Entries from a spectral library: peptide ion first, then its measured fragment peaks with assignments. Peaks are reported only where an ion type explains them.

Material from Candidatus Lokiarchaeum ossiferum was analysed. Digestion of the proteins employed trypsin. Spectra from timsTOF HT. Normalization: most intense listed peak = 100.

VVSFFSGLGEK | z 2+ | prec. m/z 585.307
```text
971.482 = 100 (y9+)
737.386 = 56 (y7+)
590.315 = 22 (y6+)
884.454 = 16 (y8+)
503.279 = 14 (y5+)
1070.557 = 9 (y10+)
333.173 = 5 (y3+)
953.477 = 4 (y9-H2O+)
527.258 = 3 (y10-NH3++)
719.375 = 3 (y7-H2O+)
577.311 = 2 (p-NH3++ 13C)
576.804 = 2 (p-NH3++)
```
Confidence in the match: 90%

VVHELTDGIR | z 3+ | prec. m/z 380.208
```text
460.251 = 100 (y4+)
345.223 = 82 (y3+)
465.247 = 48 (b4+)
561.301 = 43 (y5+)
803.420 = 39 (y7+)
785.413 = 24 (y7-H2O+)
366.174 = 23 (internal VHE)
470.747 = 18 (y8++)
656.371 = 16 (y6-H2O+)
437.249 = 15 (a4+)
674.384 = 11 (y6+)
543.286 = 10 (y5-H2O+)
479.262 = 9 (internal VHEL)
461.738 = 9 (y8-H2O++)
550.333 = 8 (a5+)
578.331 = 8 (b5+)
442.243 = 8 (y4-H2O+)
511.271 = 7 (y9-H2O++)
237.134 = 7 (internal VH)
267.110 = 7 (internal HE)
443.222 = 5 (y4-NH3+)
328.198 = 5 (y3-NH3+)
```
Confidence in the match: 99%

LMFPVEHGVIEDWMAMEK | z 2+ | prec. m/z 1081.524
```text
885.916 = 100 (y15++)
795.351 = 53 (y6+)
854.428 = 37 (b7+)
478.232 = 31 (y4+)
1010.509 = 22 (b9+)
407.197 = 20 (y3+)
959.957 = 19 (y16++ 13C)
717.364 = 15 (b6+)
959.455 = 14 (y16++)
1308.602 = 14 (y11+)
911.448 = 13 (b8+)
723.336 = 12 (y12++)
1039.433 = 10 (y8+)
777.339 = 9 (y6-H2O+)
1072.498 = 7 (p-H2O++)
588.321 = 7 (b5+)
```
Confidence in the match: 90%

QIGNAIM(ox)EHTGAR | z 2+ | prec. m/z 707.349
```text
698.836 = 100 (p-NH3++)
698.345 = 50 (p-H2O++)
467.225 = 23 (b5-NH3+)
675.348 = 21 (p-CH4SO++)
930.447 = 15 (y8+)
1172.553 = 13 (y11+)
817.361 = 13 (y7+)
1001.486 = 10 (y9+)
670.323 = 9 (y6+)
541.284 = 8 (y5+)
586.780 = 8 (y11++)
404.225 = 6 (y4+)
303.177 = 6 (y3+)
1115.538 = 6 (y10+)
484.249 = 6 (b5+)
```
Confidence in the match: 99%